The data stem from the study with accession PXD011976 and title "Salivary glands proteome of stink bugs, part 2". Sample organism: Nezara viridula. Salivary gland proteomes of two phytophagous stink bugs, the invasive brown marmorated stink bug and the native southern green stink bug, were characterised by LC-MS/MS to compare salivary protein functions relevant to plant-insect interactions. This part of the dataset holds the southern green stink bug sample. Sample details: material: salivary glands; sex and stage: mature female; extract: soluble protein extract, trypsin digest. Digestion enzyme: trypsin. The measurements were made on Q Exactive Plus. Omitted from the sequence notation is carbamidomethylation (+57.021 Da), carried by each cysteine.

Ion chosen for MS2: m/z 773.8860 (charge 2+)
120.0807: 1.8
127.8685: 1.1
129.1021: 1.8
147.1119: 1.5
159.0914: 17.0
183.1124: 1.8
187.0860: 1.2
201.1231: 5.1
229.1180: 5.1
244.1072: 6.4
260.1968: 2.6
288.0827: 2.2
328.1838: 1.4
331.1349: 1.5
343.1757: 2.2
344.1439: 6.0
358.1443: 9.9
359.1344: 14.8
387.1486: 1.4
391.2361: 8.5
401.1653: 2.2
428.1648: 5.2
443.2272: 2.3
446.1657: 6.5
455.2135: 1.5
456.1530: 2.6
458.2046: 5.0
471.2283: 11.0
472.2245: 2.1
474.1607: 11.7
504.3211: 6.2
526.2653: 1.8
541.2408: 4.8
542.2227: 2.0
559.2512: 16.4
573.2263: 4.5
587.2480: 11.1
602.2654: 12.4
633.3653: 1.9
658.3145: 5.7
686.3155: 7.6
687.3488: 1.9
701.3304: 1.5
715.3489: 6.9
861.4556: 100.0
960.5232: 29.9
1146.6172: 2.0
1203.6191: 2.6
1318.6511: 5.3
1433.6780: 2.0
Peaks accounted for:
147.1119  y1 +K
260.1968  y2 +L
391.2361  y3 +M
504.3211  y4 +I
633.3653  y5 +E
861.4556  y7 +PM
960.5232  y8 +V
1203.6191  y10 +GW
1318.6511  y11 +D
1433.6780  y12 +D
229.1180  b2 +LD
344.1439  b3 +D
401.1653  b4 +G
587.2480  b5 +W
686.3155  b6 +V
129.1021  y1-H2O
201.1231  a2
559.2512  a5
658.3145  a6
244.1072  internal-GW
288.0827  internal-DDG
343.1757  internal-GWV
358.1443  internal-PME
359.1344  internal-DGW
458.2046  internal-DGWV
471.2283  internal-PMEI
474.1607  internal-DDGW
602.2654  internal-PMEIM
715.3489  internal-PMEIML
159.0914  imm(W)
Potential peptides:
1. LDDGWVPMEIMLK, 0.99
Formula: C70H111N15O20S2 | Precursor mass error: +0.2 ppm | Cleavages seen: 11 of 12 | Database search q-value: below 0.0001 | From protein: Uncharacterized protein (NEZAVI_LOCUS2566, A0A9P0E0N0) | Position in protein: 51-63 | Measured neutral mass: 1545.757 Da | Residues whose order the peaks leave open: P7-M8